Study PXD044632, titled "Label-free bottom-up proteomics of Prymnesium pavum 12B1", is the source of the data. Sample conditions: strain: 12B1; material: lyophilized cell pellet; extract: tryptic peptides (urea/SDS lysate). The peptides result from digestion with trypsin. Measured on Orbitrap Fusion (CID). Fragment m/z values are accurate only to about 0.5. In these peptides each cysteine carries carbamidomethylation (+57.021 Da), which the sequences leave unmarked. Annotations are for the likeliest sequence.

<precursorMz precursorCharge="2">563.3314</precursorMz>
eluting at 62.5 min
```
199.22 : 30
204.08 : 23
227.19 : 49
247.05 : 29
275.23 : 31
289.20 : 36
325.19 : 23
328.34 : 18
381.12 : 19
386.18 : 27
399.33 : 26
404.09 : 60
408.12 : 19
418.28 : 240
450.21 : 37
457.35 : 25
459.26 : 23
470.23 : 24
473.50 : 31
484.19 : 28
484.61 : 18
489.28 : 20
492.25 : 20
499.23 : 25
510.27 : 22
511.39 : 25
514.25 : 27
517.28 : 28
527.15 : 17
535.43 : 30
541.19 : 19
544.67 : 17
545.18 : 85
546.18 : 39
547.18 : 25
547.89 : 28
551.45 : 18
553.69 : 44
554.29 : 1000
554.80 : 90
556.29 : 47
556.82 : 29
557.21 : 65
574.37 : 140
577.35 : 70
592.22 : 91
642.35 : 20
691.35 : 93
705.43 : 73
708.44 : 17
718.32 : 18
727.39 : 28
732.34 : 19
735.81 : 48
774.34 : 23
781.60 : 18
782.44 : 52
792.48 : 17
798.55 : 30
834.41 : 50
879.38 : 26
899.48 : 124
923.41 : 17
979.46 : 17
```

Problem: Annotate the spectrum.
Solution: 554.29 is parent-H2O^2, 899.48 is y8, 227.19 is b2, 199.22 is a2, 798.55 is y7, 727.39 is y6, 484.19 is y4, 514.25 is b5, 399.33 is b4, 642.35 is b6

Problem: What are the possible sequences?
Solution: LLTADQPVLR
Estimated confidence: 99%

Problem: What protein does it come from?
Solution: Armadillo repeat-containing protein 8 (AB1Y20_017624, A0AB34JKS0), residues 833 to 842.

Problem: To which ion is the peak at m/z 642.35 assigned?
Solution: It is b6 at m/z 642.35: the first 6 residues (LLTADQ), charge 1+.

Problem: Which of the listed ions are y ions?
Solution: y4, y6, y7 and y8.